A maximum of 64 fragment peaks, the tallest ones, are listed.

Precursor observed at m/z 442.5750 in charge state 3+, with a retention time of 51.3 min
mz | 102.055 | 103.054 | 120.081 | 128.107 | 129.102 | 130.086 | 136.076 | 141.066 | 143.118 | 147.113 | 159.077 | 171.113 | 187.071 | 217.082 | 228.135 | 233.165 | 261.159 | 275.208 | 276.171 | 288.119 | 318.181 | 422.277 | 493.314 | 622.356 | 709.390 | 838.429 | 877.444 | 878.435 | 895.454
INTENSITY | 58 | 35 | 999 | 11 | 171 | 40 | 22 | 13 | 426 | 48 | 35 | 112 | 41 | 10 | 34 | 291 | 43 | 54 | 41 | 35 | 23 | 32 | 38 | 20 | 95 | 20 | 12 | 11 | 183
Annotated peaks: {"y1": 147.113, "y2": 275.208, "y3": 422.277, "y4": 493.314, "y5": 622.356, "y6": 709.390, "y7": 838.429, "y8": 895.454, "b2": 261.159, "b3": 318.181, "y1-H2O": 129.102, "y1-NH3": 130.086, "y8-H2O": 877.444, "a2": 233.165, "int(LG-CO)": 143.118, "int(GE-CO)": 159.077, "int(LG)": 171.113, "int(GE)": 187.071, "int(ES)": 217.082, "int(GLG)": 228.135, "int(FK)": 276.171, "int(SEA)": 288.119, "imm E": 102.055, "imm F": 120.081}
What it could be:
- FLGLGESEAFKK, near certain, 99%
Molecular formula: C62H96N14O18 | Calculated mass: 1324.7027 Da | Explained intensity: 97% | Bonds covered: 10 of 11 | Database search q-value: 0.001 | Protein: Aconitate hydratase B (acnB, P56418) | Taxon: Helicobacter pylori | Neutral mass: 1324.703 Da

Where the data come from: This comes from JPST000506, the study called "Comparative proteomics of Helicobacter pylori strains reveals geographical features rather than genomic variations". Conditions of this sample: organism: Helicobacter pylori. Proteolysis: trypsin.